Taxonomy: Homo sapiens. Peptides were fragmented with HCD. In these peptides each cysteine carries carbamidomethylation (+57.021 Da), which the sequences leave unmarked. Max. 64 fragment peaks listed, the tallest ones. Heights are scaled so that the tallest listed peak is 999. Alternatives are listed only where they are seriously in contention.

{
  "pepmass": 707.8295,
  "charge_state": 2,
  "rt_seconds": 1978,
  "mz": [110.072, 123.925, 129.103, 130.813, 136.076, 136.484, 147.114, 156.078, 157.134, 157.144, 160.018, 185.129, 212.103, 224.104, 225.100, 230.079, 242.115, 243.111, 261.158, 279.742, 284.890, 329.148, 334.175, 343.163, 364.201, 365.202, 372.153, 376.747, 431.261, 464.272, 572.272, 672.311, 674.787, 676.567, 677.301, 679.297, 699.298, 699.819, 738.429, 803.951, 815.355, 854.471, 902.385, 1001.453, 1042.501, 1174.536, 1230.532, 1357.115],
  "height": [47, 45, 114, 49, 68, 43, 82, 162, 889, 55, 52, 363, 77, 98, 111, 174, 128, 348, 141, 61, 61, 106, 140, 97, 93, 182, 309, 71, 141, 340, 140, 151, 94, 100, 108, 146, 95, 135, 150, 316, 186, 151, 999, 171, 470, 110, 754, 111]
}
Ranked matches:
1. ALGGDVSDQSLESH: 0.99
Modifications: none
Elemental formula: C57H91N17O25
Theoretical neutral mass: 1413.6372 Da
Mass error: +5.1 ppm
Explained intensity: 55%
From protein: G patch domain-containing protein 8 (GPATCH8, Q9UKJ3)
Stretches of unproven order: G3-D5, D8-Q9, S10-L11
Peaks accounted for:
  156.078 y1 +H
  243.111 y2 +S
  372.153 y3 +E
  572.272 y5 +SL
  815.355 y7 +DQ
  902.385 y8 +S
  1001.453 y9 +V
  1230.532 y12 +GGD
  672.311 y13^2 +L
  185.129 b2 +AL
  225.100 y2-H2O
  157.134 a2
  230.079 int(GGD)
  329.148 int(GGDV)
  343.163 int(LGGD)
  110.072 imm(H)